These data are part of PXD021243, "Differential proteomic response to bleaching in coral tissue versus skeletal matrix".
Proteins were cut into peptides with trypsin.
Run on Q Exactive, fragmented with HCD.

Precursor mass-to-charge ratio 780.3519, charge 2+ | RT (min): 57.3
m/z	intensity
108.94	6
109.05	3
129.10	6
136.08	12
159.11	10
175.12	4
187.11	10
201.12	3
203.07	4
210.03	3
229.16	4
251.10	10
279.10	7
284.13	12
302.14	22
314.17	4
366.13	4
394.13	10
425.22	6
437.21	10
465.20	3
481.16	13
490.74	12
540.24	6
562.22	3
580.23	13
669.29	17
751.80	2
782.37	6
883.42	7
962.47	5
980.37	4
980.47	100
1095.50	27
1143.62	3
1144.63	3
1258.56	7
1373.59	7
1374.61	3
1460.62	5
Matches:
#1 VSDYDPTIEDSYR - 0.99
Bond coverage: 11 of 12 | Precursor neutral mass: 1558.689 Da
Peak annotations:
y_1 +R	175.12
y_3 +SY	425.22
y_4 +D	540.24
y_5 +E	669.29
y_6 +I	782.37
y_7 +T	883.42
y_8 +P	980.47
y_8++	490.74
y_9 +D	1095.50
y_10 +Y	1258.56
y_11 +D	1373.59
y_12 +S	1460.62
b_2 +VS	187.11
b_3 +D	302.14
b_4 +Y	465.20
b_5 +D	580.23
y_8-H2O	962.47
b_3-H2O	284.13
b_5-H2O	562.22
a_2	159.11
a_4	437.21
internal SD	203.07
internal SY	251.10
internal DY	279.10
internal SDY	366.13
internal DYD	394.13
internal SDYD	481.16
imm. Y	136.08